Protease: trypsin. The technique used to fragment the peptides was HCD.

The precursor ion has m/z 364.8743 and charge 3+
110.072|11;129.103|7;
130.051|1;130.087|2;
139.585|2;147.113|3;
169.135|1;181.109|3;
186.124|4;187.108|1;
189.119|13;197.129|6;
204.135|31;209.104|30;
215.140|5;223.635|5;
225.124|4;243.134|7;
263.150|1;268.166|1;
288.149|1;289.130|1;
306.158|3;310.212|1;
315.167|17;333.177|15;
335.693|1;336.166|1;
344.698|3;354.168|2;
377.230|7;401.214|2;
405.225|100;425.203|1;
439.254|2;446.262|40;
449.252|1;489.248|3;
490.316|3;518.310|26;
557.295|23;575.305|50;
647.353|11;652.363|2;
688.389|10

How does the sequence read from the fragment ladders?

The neutral mass of the precursor (m/z 364.8743, 3+) is 1091.601 Da.

y series (read from the C-terminus; start 19.018, water plus a proton):
y1 147.113: +128.095 = K
y2 204.135: +57.022 = G
y3 333.177: +129.042 = E
y4 446.262: +113.085 = L/I
y5 575.305: +129.043 = E
y6 688.389: +113.084 = L/I
Last y ion to MH+: 404.22 = residues left unassigned

b series read N-terminus first; origin at a proton (1.007):
b2 209.104: +208.097 = a gap that may be A + H (this step gives no order)
b3 306.158: +97.054 = P
b4 405.225: +99.067 = V
b5 518.310: +113.085 = L/I
b6 647.353: +129.043 = E

The steps fix (208.097 Da)PVLELEGK, where a mass stands for residues that they leave open. Any L could be I.

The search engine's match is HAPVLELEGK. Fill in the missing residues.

Gap 208.097 -> HA (208.096)
Total: 1091.598 Da calculated, 1091.601 Da from the precursor.

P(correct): 99%
Fragment annotation:
m/z 147.11: y1
m/z 204.14: y2
m/z 333.18: y3
m/z 446.26: y4
m/z 223.64: y4(2+)
m/z 575.31: y5
m/z 688.39: y6
m/z 344.70: y6(2+)
m/z 209.10: b2
m/z 306.16: b3
m/z 405.23: b4
m/z 518.31: b5
m/z 647.35: b6
m/z 129.10: y1-H2O
m/z 130.09: y1-NH3
m/z 186.12: y2-H2O
m/z 187.11: y2-NH3
m/z 315.17: y3-H2O
m/z 557.30: y5-H2O
m/z 335.69: y6-H2O(2+)
m/z 288.15: b3-H2O
m/z 181.11: a2
m/z 377.23: a4
m/z 490.32: a5
m/z 169.14: int(PV-CO)
m/z 197.13: int(PV)
m/z 215.14: int(LE-CO)
m/z 225.12: int(LE-H2O)
m/z 243.13: int(LE)
m/z 268.17: int(APV)
m/z 310.21: int(PVL)
m/z 439.25: int(PVLE)
m/z 110.07: Imm-H